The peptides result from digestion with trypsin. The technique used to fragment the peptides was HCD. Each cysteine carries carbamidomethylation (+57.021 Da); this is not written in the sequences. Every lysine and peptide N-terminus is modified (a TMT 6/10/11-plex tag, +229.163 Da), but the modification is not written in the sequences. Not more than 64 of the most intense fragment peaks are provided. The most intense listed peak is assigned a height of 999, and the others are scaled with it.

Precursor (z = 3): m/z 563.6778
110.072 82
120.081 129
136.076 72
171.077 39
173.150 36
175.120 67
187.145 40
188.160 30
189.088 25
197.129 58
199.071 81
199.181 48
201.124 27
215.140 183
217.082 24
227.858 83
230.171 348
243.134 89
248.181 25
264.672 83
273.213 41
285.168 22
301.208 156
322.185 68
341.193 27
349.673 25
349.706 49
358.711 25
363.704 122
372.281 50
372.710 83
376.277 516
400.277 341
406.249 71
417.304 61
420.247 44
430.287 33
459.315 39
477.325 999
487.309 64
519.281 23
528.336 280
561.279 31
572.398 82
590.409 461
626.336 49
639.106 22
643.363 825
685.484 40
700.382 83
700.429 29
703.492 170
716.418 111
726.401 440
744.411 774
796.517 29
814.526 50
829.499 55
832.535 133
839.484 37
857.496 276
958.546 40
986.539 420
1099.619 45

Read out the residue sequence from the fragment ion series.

The precursor's neutral mass is 1688.012 Da, given m/z 563.6778 and charge 3+.

The y series is read from the C-terminus and starts from water plus a proton (19.018):
y1 376.277: +357.259 = K(+229.16)
y2 477.325: +101.048 = T
y3 590.409: +113.084 = L/I
y4 703.492: +113.083 = L/I
y5 832.535: +129.043 = E
End of the y ladder to MH+: 856.48 = residues not identified by this step

b series from the N-terminal end, starting value H+ (1.007):
b1 301.208: +300.201 = A with the terminal +229.16
b2 400.277: +99.069 = V
b3 528.336: +128.059 = Q
b4 643.363: +115.027 = D
b5 744.411: +101.048 = T
b6 857.496: +113.085 = L/I
b7 986.539: +129.043 = E
b8 1099.619: +113.080 = L/I
Last b ion to MH+ minus water: 571.39 = residues not identified by this step

Matched to AVQDTIELLTK, 1688.013 Da calc. These steps cannot tell L from I.

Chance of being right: 99%
Annotated peaks: 187.15 [internal TI-CO], 189.09 [internal DT-CO], 197.13 [internal TI-H2O], 199.07 [internal DT-H2O], 215.14 [internal TI], 217.08 [internal DT], 230.17 [cleaved tag], 243.13 [internal IE], 273.21 [a_1], 301.21 [b_1], 372.28 [a_2], 376.28 [y_1], 400.28 [b_2], 459.32 [y_2-H2O], 477.33 [y_2], 528.34 [b_3], 572.40 [y_3-H2O], 590.41 [y_3], 626.34 [b_4-NH3], 643.36 [b_4], 685.48 [y_4-H2O], 703.49 [y_4], 716.42 [a_5], 726.40 [b_5-H2O], 744.41 [b_5], 814.53 [y_5-H2O], 829.50 [a_6], 832.54 [y_5], 839.48 [b_6-H2O], 857.50 [b_6], 958.55 [a_7], 986.54 [b_7], 1099.62 [b_8]